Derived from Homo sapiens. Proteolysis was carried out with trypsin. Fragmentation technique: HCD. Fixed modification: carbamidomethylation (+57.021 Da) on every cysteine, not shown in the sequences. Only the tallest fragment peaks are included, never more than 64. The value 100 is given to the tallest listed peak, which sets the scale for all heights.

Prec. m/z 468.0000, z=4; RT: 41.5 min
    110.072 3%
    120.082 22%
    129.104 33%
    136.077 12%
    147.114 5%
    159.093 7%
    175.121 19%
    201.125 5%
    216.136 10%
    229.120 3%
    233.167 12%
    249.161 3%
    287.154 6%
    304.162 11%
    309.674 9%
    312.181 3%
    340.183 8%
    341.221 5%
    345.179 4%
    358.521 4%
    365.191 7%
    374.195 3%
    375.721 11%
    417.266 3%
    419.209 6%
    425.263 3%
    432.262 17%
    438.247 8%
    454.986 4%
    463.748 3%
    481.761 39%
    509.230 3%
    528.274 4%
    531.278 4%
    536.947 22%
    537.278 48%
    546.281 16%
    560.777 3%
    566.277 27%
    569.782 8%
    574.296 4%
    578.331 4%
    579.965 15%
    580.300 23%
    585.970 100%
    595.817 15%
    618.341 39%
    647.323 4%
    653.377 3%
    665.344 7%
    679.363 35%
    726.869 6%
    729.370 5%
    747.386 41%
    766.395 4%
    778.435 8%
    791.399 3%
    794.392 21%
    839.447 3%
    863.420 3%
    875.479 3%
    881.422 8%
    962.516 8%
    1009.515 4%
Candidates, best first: {"LFRFDVESKEWKER": "almost certain, 99%"}
Modifications: none
Mass error: +6.8 ppm
Backbone bonds with an ion: 12 of 13
Order not shown by the fragments: F4-D5
Ion assignments: y(1) 175.12, y(2) 304.16, y(3) 432.26, y(4) 618.34, y(4)^2+ 309.67, y(5) 747.39, y(5)^2+ 374.20, y(6) 875.48, y(6)^2+ 438.25, y(7) 962.52, y(7)^2+ 481.76, y(8)^2+ 546.28, y(9)^2+ 595.82, y(11)^2+ 726.87, y(12)^3+ 536.95, y(13)^3+ 585.97, b(3) 417.27, b(5) 679.36, b(5)^2+ 340.18, b(6) 778.44, y(5)-H2O 729.37, y(5)-H2O^2+ 365.19, y(8)-H2O^2+ 537.28, a(2) 233.17, parent-NH3^4+ 463.75, internal-VE-CO 201.13, internal-SK 216.14, internal-VE 229.12, internal-ESK 345.18, internal-RFD 419.21, internal-FRFD 566.28, immonium F 120.08, immonium W 159.09